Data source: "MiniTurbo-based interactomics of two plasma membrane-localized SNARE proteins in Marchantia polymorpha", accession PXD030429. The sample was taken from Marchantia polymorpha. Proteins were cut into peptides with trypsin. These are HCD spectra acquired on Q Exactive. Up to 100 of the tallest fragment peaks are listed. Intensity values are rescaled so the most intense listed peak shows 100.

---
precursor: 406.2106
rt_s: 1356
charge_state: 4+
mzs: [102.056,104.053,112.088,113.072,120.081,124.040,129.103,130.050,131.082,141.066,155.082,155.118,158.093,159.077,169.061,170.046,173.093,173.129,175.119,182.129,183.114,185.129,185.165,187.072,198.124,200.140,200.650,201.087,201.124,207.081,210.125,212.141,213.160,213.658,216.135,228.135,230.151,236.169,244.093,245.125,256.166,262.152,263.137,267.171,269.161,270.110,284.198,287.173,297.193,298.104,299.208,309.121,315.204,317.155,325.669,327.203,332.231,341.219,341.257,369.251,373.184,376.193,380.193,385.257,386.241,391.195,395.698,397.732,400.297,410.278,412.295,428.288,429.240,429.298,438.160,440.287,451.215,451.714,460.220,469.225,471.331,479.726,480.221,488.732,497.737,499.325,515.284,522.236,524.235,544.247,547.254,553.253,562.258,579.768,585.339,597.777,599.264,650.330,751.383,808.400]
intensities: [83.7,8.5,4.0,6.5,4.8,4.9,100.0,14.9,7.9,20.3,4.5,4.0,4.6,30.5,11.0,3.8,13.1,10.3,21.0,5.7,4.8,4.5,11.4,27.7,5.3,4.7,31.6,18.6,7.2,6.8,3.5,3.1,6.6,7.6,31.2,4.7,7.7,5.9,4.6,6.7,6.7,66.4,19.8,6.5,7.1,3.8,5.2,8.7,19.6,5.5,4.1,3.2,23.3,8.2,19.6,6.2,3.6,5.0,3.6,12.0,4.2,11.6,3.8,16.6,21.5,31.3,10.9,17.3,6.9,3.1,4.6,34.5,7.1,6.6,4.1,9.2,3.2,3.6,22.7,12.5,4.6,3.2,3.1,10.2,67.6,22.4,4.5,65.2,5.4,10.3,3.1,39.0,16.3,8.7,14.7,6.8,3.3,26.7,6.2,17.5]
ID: SKVIAEGEGTKMESR
Match probability: 0.99
Modified residues: none
Theoretical neutral mass: 1620.8141 Da
Error: -0.5 ppm
Intensity explained: 66%
Bonds covered: 13 of 14
Precursor neutral mass: 1620.813 Da
Stretches of unproven order: S1-K2
Assigned peaks: imm. E (102.056); imm. M (104.053); imm. R-NH3 (112.088); GT-CO internal (131.082); GT-H2O internal (141.066); y1-NH3 (158.093); GT internal (159.077); EG-H2O internal (169.061); AE-CO internal (173.093); y1 (175.119); IA internal (185.129); VI-CO internal (185.165); EG internal (187.072); b2-H2O (198.124); AE internal (201.087); TK-H2O internal (212.141); VI internal (213.160); b2 (216.135); TK internal (230.151); GEG internal (244.093); y2-NH3 (245.125); y2 (262.152); GTK-H2O internal (269.161); VIA internal (284.198); GTK internal (287.173); b3-H2O (297.193); b3 (315.204); y5-NH3^2+ (317.155); y5^2+ (325.669); KVI internal (341.257); y3-H2O (373.184); y6^2+ (376.193); y3 (391.195); y7-H2O^2+ (395.698); b4-H2O (410.278); KVIA internal (412.295); b4 (428.288); y8-H2O^2+ (460.220); y8^2+ (469.225); a5 (471.331); y9-H2O^2+ (488.732); y9^2+ (497.737); b5 (499.325); y4 (522.236); y10-H2O^2+ (553.253); y10^2+ (562.258); y11^2+ (597.777); y5 (650.330); y6 (751.383); y7 (808.400)